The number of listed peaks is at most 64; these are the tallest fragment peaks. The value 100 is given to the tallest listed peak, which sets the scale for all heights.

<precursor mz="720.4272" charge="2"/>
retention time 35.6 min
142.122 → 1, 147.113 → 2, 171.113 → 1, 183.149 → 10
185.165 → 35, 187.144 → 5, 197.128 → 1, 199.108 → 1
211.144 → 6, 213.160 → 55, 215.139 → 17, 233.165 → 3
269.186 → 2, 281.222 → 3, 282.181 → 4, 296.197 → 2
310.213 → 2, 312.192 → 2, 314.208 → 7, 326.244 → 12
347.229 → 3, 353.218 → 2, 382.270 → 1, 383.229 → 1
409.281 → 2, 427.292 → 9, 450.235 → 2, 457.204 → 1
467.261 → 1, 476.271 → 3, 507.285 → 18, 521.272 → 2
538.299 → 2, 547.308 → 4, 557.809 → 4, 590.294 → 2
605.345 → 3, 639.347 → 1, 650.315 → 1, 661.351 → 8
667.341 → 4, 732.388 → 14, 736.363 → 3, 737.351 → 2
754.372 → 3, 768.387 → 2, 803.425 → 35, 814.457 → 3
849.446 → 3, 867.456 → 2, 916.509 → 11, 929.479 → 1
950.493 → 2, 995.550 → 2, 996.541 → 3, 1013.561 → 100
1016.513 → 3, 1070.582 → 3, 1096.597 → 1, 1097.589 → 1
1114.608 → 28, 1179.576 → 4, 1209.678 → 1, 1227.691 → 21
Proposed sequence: IVITPIAANAESIK [firm, 99%]
Calculated monoisotopic mass: 1438.8395 Da
Precursor mass error: +0.2 ppm
Explained intensity: 89%
Bonds covered: 11 of 13
Protein's organism: Flavobacterium johnsoniae
Precursor neutral mass: 1438.840 Da
Peaks accounted for: 1013.561 (y10), 213.160 (b2), 185.165 (a2), 803.425 (y8), 1114.608 (y11), 1227.691 (y12), 507.285 (y10^2), 215.139 (IT internal), 732.388 (y7), 326.244 (b3), 916.509 (y9), 183.149 (PI-CO internal), 427.292 (b4), 661.351 (y6), 314.208 (VIT internal), 211.144 (PI internal), 187.144 (IT-CO internal), 547.308 (y5), 557.809 (y11^2), 282.181 (PIA internal), 347.229 (y3), 476.271 (y4), 996.541 (y10-NH3), 605.345 (y12-H2O^2), 995.550 (y10-H2O), 409.281 (b4-H2O), 296.197 (VIT-H2O internal), 353.218 (PIAA internal), 538.299 (PIAANA internal), 147.113 (y1), 312.192 (ITP internal), 1097.589 (y11-NH3), 383.229 (TPIA internal), 197.128 (IT-H2O internal), 1209.678 (y12-H2O), 1096.597 (y11-H2O), 467.261 (PIAAN internal), 171.113 (TP-CO internal), 199.108 (TP internal)

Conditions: The sample derives from Flavobacterium johnsoniae UW101. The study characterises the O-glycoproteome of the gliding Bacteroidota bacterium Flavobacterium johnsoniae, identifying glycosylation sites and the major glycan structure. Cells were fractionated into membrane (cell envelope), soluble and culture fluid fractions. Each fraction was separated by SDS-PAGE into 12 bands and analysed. Enzyme used for proteolysis: trypsin. Recorded on Orbitrap Fusion Lumos.